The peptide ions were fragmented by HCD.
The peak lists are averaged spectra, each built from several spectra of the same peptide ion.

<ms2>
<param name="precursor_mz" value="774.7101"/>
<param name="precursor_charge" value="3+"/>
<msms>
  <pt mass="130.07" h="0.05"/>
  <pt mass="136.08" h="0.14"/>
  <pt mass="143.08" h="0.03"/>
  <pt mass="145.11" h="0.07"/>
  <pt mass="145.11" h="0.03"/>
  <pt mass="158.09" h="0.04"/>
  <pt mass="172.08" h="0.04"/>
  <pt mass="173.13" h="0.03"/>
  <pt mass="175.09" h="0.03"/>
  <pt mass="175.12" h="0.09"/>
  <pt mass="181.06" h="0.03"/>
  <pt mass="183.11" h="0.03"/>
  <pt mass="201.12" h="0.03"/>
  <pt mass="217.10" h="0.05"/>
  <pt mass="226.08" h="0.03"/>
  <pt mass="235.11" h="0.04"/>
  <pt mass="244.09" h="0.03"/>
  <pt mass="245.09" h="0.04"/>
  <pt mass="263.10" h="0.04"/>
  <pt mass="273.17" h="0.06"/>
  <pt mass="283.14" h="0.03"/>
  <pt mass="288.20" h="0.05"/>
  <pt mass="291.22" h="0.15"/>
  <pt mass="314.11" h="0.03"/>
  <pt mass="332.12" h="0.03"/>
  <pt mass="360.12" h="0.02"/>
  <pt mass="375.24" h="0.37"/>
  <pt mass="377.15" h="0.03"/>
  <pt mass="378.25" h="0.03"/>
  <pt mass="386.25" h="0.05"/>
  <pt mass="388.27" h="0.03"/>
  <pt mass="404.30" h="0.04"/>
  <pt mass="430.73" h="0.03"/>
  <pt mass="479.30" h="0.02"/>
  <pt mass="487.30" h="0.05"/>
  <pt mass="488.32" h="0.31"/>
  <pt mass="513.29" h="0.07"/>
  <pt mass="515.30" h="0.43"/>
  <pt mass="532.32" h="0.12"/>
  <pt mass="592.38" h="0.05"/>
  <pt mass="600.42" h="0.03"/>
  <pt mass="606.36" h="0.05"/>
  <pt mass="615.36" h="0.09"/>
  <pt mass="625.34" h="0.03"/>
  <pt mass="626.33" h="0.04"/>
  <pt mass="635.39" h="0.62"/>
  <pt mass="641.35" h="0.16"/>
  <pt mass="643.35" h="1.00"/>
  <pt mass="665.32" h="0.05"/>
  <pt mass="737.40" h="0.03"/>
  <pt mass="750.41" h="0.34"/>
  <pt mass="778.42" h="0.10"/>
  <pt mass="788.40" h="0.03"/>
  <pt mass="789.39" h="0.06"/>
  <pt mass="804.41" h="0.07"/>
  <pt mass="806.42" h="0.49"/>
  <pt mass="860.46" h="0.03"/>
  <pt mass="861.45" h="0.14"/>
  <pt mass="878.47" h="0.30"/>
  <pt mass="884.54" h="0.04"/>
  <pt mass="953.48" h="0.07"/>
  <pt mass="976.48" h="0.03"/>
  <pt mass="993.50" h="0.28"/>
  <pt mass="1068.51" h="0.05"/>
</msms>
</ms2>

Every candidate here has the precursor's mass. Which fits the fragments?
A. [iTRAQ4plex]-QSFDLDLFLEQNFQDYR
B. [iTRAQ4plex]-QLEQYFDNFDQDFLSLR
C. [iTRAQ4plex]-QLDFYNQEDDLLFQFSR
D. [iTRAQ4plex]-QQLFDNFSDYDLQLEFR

B. Ion types: b and y; matched: 2 for A, 15 for B, 4 for C and 2 for D.

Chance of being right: 99%
Marked peaks: 175.12 is y1 | 288.20 is y2 | 375.24 is y3 | 488.32 is y4 | 635.39 is y5 | 750.41 is y6 | 878.47 is y7 | 993.50 is y8 | 273.17 is b1 | 386.25 is b2 | 515.30 is b3 | 643.35 is b4 | 806.42 is b5 | 953.48 is b6 | 1068.51 is b7 | 158.09 is y1-NH3 | 860.46 is y7-H2O | 861.45 is y7-NH3 | 430.73 is y7-H2O(2+) | 976.48 is y8-NH3 | 625.34 is b4-H2O | 626.33 is b4-NH3 | 788.40 is b5-H2O | 789.39 is b5-NH3 | 487.30 is a3 | 615.36 is a4 | 778.42 is a5 | 173.13 is int. LS-CO | 183.11 is int. LS-H2O | 201.12 is int. LS | 235.11 is int. FD-CO | 244.09 is int. DQ | 263.10 is int. FD | 377.15 is int. FDN | 136.08 is Imm-Y | 145.11 is tag ion